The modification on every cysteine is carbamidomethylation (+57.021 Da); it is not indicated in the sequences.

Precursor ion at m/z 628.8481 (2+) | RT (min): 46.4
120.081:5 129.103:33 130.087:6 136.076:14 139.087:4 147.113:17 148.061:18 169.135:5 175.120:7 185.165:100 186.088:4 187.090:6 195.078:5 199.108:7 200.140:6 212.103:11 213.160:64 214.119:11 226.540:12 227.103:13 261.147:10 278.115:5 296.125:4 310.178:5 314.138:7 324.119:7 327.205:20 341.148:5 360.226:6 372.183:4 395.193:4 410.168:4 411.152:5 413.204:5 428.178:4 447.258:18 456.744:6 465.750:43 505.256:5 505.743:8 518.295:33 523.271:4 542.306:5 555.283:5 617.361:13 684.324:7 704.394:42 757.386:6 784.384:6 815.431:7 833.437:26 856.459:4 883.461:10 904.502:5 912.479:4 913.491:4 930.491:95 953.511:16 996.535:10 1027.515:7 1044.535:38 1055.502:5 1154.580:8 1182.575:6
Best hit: LVNPESVASNVK, probability 0.99
Formula: C54H93N15O19
Calculated mass: 1255.6772 Da
Species: Fervidobacterium pennivorans
Precursor neutral mass: 1255.682 Da
Order not shown by the fragments: L1-V2, N10-V11
Fragment assignments:
- y1, 147.11
- y3, 360.23
- y4, 447.26
- y5, 518.30
- y6, 617.36
- y7, 704.39
- y8, 833.44
- y9, 930.49
- y9++, 465.75
- y10, 1044.54
- b2, 213.16
- b3, 327.21
- y1-H2O, 129.10
- y1-NH3, 130.09
- y8-H2O, 815.43
- y9-H2O, 912.48
- y9-H2O++, 456.74
- y10-NH3, 1027.52
- b3-NH3, 310.18
- a2, 185.17
- internal PE-CO, 199.11
- internal NP, 212.10
- internal VN, 214.12
- internal PE, 227.10
- internal PES-H2O, 296.13
- internal PES, 314.14
- internal NPE, 341.15
- internal PESV, 413.20
- internal NPES, 428.18
Another precursor seems to contribute: RVGGATYQVPVEVQEPR/3 at m/z 629.00, with y1 175.12, b6 542.31, y6 757.39, y7 856.46, y8 953.51

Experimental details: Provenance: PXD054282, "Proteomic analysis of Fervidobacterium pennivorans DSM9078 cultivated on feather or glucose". Biological source: Fervidobacterium pennivorans DSM 9078. Sample conditions: strain: DSM 9078; genome: CP003260. Peptides were generated by digestion with trypsin. MS/MS acquired on Orbitrap Exploris 480.